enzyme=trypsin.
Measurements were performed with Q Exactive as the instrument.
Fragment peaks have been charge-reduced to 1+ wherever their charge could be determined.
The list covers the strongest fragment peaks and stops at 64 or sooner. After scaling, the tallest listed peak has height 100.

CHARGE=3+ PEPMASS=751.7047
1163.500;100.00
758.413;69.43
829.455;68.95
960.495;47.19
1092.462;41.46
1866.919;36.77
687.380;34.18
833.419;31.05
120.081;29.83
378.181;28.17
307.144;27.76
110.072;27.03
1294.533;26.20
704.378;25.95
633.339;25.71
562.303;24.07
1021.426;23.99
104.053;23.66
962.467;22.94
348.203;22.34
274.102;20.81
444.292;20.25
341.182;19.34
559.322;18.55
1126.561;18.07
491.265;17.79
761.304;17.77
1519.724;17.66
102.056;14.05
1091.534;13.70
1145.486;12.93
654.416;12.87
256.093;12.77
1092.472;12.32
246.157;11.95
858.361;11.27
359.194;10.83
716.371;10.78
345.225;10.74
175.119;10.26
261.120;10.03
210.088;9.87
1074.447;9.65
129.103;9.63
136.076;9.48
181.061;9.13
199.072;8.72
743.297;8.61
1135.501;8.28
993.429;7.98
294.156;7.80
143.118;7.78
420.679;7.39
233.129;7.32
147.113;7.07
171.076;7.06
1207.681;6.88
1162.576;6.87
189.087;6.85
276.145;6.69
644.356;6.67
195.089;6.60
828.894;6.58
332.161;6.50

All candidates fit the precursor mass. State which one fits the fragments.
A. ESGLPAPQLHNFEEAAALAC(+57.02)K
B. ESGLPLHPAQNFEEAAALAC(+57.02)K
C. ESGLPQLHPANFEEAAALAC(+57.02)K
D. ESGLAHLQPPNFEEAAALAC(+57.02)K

B

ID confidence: 0.99
Fragment ions: a1 = 102.056; immonium H = 110.072; immonium F = 120.081; y1-H2O = 129.103; y1 = 147.113; a2 = 189.087; b2-H2O = 199.072; b3-H2O = 256.093; b3 = 274.102; y2 = 307.144; internal PLH = 348.203; y3 = 378.181; y4 = 491.265; y5 = 562.303; y6 = 633.339; internal PLHPAQ = 644.356; y7 = 704.378; b7-H2O = 716.371; y15^2 = 828.894; y8 = 833.419; y9 = 962.467; b11-H2O = 1126.561; y14 = 1519.724; y17 = 1866.919